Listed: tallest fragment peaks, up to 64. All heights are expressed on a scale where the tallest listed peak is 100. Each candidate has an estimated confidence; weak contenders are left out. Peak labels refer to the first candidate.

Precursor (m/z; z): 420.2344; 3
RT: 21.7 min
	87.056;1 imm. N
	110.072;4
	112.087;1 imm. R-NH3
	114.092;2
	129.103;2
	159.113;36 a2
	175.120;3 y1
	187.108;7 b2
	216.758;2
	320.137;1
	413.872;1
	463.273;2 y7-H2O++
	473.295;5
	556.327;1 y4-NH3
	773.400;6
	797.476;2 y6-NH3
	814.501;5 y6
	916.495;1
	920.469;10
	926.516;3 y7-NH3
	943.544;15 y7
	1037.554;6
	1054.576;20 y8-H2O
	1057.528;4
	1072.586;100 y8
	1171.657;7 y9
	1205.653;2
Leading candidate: SVEEQIKRNR
Probability: 99%
Modifications: none
Calculated mass: 1257.6789 Da
Bonds covered: 5 of 9
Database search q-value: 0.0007
Species: Homo sapiens
Order not fixed by the main ion series: Q5-N9

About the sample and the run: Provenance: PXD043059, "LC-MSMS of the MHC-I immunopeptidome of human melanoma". The sample is from Homo sapiens. Sample details: extract: MHC class I immunoprecipitated peptides. No protease was used to prepare these peptides. Source instrument: orbitrap.